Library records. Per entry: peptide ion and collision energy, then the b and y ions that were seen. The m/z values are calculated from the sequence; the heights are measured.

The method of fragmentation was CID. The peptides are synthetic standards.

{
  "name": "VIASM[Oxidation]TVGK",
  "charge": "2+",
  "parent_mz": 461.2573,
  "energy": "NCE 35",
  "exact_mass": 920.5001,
  "msms": {"147.113": [1, "y1"], "204.134": [3, "y2"], "213.160": [27, "b2"], "276.147": [1, "y5^2+"], "284.197": [4, "b3"], "303.203": [1, "y3"], "319.663": [1, "y6^2+"], "355.181": [2, "y7^2+"], "371.229": [1, "b4"], "404.250": [1, "y4"], "411.723": [3, "y8^2+"], "518.264": [1, "b5"], "551.286": [1, "y5"], "619.312": [1, "b6"], "638.318": [9, "y6"], "709.355": [100, "y7"], "718.380": [3, "b7"], "775.402": [1, "b8"], "822.439": [2, "y8"]}
}

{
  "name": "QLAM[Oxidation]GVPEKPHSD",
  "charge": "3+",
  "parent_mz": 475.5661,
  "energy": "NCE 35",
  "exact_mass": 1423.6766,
  "msms": {"221.077": [5, "y2"], "228.098": [1, "y4^2+"], "242.150": [2, "b2"], "292.145": [1, "y5^2+"], "313.187": [1, "b3"], "358.136": [1, "y3"], "405.193": [100, "y7^2+"], "455.188": [14, "y4"], "460.222": [2, "b4"], "483.238": [77, "y9^2+"], "485.755": [1, "b9^2+"], "517.244": [1, "b5"], "534.281": [1, "b10^2+"], "556.756": [26, "y10^2+"], "583.283": [4, "y5"], "592.274": [33, "y11^2+"], "602.811": [2, "b11^2+"], "616.312": [3, "b6"], "646.327": [1, "b12^2+"], "648.816": [3, "y12^2+"], "712.326": [2, "y6"], "713.365": [1, "b7"], "809.379": [29, "y7"], "842.408": [1, "b8"], "965.469": [1, "y9"]}
}

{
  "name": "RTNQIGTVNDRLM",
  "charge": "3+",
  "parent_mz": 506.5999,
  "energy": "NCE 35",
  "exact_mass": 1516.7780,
  "msms": {"150.058": [4, "y1"], "210.125": [1, "y3^2+"], "250.632": [8, "b4^2+"], "258.156": [2, "b2"], "263.142": [14, "y2"], "307.174": [19, "b5^2+"], "324.660": [6, "y5^2+"], "335.685": [6, "b6^2+"], "372.199": [6, "b3"], "374.195": [14, "y6^2+"], "386.209": [11, "b7^2+"], "419.243": [11, "y3"], "424.718": [10, "y7^2+"], "435.743": [34, "b8^2+"], "453.229": [11, "y8^2+"], "492.765": [12, "b9^2+"], "500.258": [20, "b4"], "534.270": [15, "y4"], "550.278": [5, "b10^2+"], "573.800": [1, "y10^2+"], "613.342": [20, "b5"], "628.329": [12, "b11^2+"], "648.313": [100, "y5"], "670.363": [6, "b6"], "681.346": [2, "y12^2+"], "684.871": [44, "b12^2+"], "747.382": [7, "y6"], "771.411": [8, "b7"], "848.429": [4, "y7"], "870.479": [3, "b8"], "905.451": [10, "y8"], "1018.535": [1, "y9"]}
}

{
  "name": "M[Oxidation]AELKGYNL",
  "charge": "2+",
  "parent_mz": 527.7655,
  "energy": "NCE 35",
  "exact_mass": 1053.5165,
  "msms": {"219.080": [35, "b2"], "246.145": [21, "y2"], "295.154": [1, "b5^2+"], "297.666": [1, "y5^2+"], "348.122": [44, "b3"], "354.208": [1, "y6^2+"], "405.197": [2, "b7^2+"], "409.208": [3, "y3"], "454.248": [100, "y8^2+"], "461.206": [29, "b4"], "462.218": [81, "b8^2+"], "466.230": [9, "y4"], "589.301": [9, "b5"], "594.325": [33, "y5"], "646.323": [3, "b6"], "707.409": [62, "y6"], "809.386": [48, "b7"], "836.451": [49, "y7"], "907.488": [9, "y8"], "923.429": [23, "b8"]}
}